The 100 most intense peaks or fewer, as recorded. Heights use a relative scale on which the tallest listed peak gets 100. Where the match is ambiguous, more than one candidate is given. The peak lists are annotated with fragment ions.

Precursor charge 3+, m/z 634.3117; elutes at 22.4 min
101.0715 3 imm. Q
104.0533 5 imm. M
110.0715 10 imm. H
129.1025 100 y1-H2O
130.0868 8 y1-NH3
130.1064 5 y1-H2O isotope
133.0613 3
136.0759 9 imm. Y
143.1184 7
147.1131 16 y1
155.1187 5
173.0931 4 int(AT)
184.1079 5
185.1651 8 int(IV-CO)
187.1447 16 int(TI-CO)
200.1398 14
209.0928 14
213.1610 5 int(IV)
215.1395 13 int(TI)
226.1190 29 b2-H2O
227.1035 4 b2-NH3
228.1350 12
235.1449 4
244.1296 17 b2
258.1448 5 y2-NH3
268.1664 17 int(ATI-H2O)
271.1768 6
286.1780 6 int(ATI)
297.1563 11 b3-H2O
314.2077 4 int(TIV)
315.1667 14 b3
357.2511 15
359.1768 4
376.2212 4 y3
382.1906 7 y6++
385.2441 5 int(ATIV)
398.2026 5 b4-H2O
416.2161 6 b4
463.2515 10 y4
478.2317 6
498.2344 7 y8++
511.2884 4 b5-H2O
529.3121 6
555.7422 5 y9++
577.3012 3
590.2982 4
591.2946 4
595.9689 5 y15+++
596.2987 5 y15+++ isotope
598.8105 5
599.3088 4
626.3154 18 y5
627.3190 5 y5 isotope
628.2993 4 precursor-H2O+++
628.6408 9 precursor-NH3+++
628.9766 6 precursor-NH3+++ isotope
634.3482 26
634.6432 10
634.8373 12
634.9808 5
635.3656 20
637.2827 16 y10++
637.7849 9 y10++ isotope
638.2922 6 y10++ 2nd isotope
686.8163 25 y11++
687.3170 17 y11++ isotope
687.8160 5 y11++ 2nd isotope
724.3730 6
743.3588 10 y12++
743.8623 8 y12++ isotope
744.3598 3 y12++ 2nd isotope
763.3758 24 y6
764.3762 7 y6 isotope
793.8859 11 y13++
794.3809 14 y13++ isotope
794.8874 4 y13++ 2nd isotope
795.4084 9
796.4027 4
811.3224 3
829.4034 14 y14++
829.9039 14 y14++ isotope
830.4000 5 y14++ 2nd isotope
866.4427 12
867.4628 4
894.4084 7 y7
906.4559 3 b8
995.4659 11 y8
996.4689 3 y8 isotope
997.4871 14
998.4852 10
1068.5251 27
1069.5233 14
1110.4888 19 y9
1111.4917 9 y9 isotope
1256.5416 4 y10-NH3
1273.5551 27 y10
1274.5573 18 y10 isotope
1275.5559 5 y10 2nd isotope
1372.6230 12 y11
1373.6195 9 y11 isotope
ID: DKATIVYDTMHYSTQK (0.99)
Theoretical neutral mass: 1899.9037 Da
Mass error: +5.0 ppm
Intensity explained: 71%
Precursor neutral mass: 1899.913 Da
Stretches of unproven order: T14-Q15
Apparently also in the isolation window: AKAMAAFVMAEK, 2+, precursor 634.33. Ions: 200.1398 -> b2, 271.1768 -> b3, 478.2317 -> y4, 577.3012 -> y5, 724.3730 -> y6, 795.4084 -> y7, 866.4427 -> y8, 997.4871 -> y9, 1068.5251 -> y10

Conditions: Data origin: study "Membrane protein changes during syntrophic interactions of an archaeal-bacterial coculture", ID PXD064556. The study's record names Nitratidesulfovibrio vulgaris str. Hildenborough and Methanococcus maripaludis S2. Sample conditions: treatment: monoculture; material: whole cells; medium: CCMA medium, anaerobic, 37 °C; time: stationary phase. Enzymatic digestion was performed using trypsin. The measurements used Orbitrap Exploris 480 as the mass spectrometer and HCD for fragmentation.